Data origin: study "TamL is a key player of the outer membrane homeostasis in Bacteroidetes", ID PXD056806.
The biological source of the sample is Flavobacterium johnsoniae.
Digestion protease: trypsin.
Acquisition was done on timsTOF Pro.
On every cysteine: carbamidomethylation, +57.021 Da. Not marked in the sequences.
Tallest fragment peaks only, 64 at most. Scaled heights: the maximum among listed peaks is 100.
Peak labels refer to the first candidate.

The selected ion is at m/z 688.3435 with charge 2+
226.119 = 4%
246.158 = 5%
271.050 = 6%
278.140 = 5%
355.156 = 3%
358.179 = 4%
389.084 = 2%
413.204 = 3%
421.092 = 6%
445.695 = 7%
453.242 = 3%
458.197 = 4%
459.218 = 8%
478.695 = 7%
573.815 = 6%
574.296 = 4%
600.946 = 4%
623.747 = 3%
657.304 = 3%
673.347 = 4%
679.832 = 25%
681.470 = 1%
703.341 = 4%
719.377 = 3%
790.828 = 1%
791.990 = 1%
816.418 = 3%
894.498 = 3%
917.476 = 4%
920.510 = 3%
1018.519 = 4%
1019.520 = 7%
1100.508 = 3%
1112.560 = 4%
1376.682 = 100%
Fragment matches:
m/z 246.158: y2
m/z 574.296: y6
m/z 703.341: y7
m/z 816.418: y8
m/z 917.476: y9
m/z 1018.519: y10
m/z 573.815: y11 2+
m/z 358.179: b3
m/z 459.218: b4
m/z 673.347: b6
m/z 679.832: precursor-NH3 2+
Rank 1: NDKTTLEAGAEAR [firm, 99%]
Modified residues: none
Formula: C55H94N18O23
Monoisotopic mass: 1374.6739 Da
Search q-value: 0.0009
Protein match: Outer membrane receptor for ferrienterochelin and colicins (SAMN05444388_103236, A0A1M5KW87)
Species: Flavobacterium johnsoniae
Precursor neutral mass: 1374.672 Da
Cleavage: one end was not made by the enzyme